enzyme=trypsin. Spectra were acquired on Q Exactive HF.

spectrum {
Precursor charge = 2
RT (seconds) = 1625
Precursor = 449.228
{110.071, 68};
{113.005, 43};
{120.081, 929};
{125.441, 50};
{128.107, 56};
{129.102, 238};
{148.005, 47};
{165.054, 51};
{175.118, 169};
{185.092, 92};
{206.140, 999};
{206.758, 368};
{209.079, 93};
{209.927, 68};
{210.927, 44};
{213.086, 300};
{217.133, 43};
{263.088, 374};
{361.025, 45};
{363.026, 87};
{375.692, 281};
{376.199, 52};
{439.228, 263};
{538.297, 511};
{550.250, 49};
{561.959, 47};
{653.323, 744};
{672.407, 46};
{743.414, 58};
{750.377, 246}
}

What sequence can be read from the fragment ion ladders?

With a charge of 2+, the precursor at m/z 449.228 amounts to 896.441 Da as a neutral molecule.

For the y series, read from the C-terminus and start from water plus a proton (19.018):
y1 175.118: +156.100 = R
y3 439.228: +264.110 = a gap that fits T + Y (order open)
y4 538.297: +99.069 = V
y5 653.323: +115.026 = D
y6 750.377: +97.054 = P
Delta mass, final y ion to intact peptide (MH+): 147.07 = F

Putting the steps together: FPDV<gap 264.110>R. This is not a full sequence.

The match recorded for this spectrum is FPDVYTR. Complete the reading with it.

264.110 Da is YT, whose residues add up to 264.111.
Calculated mass 896.439 Da; observed 896.441 Da.

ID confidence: confident
Annotated peaks: 120.081 is immonium F | 175.118 is y1+ | 185.092 is int. PD-CO | 213.086 is int. PD | 217.133 is a2+ | 375.692 is y6++ | 439.228 is y3+ | 538.297 is y4+ | 653.323 is y5+ | 750.377 is y6+